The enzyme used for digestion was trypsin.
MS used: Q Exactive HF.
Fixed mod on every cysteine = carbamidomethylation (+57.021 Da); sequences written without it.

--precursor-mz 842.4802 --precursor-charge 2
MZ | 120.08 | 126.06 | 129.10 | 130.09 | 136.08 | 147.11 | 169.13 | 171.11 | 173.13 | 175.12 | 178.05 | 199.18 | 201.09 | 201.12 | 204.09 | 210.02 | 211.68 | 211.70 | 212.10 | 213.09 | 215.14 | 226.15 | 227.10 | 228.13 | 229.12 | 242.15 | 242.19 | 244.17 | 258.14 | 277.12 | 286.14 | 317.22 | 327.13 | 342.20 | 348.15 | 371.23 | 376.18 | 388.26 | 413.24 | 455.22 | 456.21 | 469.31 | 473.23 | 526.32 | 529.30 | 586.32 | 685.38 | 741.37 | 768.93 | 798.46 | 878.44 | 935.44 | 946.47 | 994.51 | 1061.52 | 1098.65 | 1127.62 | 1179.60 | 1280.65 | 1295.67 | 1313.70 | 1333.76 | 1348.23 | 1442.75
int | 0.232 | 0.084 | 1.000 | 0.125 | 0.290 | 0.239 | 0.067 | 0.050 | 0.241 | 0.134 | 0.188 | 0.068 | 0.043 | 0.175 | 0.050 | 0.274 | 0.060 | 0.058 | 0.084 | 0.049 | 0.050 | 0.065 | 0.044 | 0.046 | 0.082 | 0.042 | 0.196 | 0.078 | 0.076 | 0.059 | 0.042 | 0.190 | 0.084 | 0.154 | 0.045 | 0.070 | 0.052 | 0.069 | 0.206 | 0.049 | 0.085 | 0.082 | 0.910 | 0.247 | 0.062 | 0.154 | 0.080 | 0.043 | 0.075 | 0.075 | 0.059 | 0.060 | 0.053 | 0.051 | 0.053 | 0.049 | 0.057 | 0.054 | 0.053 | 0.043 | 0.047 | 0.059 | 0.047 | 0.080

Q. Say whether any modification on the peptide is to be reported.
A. None.

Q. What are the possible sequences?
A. LKESVDTLIVIPNDK - 99%

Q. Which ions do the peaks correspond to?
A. [(147.11, "y1"), (376.18, "y3"), (473.23, "y4"), (586.32, "y5"), (685.38, "y6"), (798.46, "y7"), (1127.62, "y10"), (1442.75, "y13"), (242.19, "b2"), (371.23, "b3"), (1098.65, "b10"), (129.10, "y1-H2O"), (130.09, "y1-NH3"), (455.22, "y4-H2O"), (456.21, "y4-NH3"), (327.13, "internal PND")]

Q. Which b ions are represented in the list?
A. b2, b3 and b10.

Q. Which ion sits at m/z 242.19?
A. The peak at m/z 242.19 comes from b2, that is, the first 2 residues (LK), charge 1+.

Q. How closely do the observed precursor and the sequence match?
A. The mass error is +0.2 ppm, as the calculated m/z is 842.4800.